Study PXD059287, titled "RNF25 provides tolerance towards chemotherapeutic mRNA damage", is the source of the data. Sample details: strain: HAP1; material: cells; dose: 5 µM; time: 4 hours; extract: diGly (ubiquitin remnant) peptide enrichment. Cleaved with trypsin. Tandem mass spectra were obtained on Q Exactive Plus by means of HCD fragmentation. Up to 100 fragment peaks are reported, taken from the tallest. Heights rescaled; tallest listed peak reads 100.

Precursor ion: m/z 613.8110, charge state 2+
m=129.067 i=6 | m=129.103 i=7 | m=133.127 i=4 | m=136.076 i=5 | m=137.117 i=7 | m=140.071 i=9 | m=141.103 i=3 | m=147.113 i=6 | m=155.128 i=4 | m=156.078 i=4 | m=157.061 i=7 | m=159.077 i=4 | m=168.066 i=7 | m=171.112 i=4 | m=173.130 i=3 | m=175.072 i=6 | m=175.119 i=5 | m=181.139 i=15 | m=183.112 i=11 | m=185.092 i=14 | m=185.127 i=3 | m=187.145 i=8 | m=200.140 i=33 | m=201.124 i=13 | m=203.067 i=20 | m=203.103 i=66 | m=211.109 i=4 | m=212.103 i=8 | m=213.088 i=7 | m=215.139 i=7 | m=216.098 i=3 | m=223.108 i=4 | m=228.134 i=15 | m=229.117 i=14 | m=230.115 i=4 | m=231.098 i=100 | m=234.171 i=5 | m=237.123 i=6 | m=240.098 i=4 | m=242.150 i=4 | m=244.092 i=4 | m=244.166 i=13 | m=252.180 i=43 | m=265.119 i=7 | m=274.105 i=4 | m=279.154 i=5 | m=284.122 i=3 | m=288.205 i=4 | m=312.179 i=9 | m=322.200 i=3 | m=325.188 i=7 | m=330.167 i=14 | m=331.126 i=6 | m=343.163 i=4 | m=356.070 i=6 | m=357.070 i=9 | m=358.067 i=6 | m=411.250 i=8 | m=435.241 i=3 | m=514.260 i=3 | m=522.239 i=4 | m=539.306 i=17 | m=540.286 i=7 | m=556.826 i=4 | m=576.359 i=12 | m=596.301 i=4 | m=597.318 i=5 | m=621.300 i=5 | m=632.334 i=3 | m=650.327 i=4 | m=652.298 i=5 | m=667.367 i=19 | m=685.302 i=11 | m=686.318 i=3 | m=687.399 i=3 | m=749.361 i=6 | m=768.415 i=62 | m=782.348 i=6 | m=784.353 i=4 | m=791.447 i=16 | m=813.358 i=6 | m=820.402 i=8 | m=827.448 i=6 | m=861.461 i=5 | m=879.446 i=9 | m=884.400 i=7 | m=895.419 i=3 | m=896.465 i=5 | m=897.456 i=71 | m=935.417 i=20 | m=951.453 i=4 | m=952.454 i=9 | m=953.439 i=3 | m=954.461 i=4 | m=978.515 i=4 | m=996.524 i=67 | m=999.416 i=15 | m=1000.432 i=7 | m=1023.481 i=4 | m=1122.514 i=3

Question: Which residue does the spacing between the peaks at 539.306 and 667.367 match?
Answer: The observed gap, 128.061, agrees with the residue mass of glutamine (Q), 128.059.

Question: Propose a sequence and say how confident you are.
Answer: TEVETQQVMR(+6.02)
Certainty: firm

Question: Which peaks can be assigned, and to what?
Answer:
181.139,y(1) +R(+6.02)
312.179,y(2) +M
411.250,y(3) +V
539.306,y(4) +Q
667.367,y(5) +Q
768.415,y(6) +T
897.456,y(7) +E
996.524,y(8) +V
231.098,b(2) +TE
330.167,b(3) +V
879.446,y(7)-H2O
978.515,y(8)-H2O
213.088,b(2)-H2O
203.103,a(2)
200.140,QV-CO internal
201.124,EV-CO internal
211.109,EV-H2O internal
212.103,TQ-H2O internal
228.134,QV internal
229.117,EV internal
230.115,TQ internal

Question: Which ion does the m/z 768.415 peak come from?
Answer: m/z 768.415 represents y(6), namely the last 6 residues (TQQVMR), charge 1+.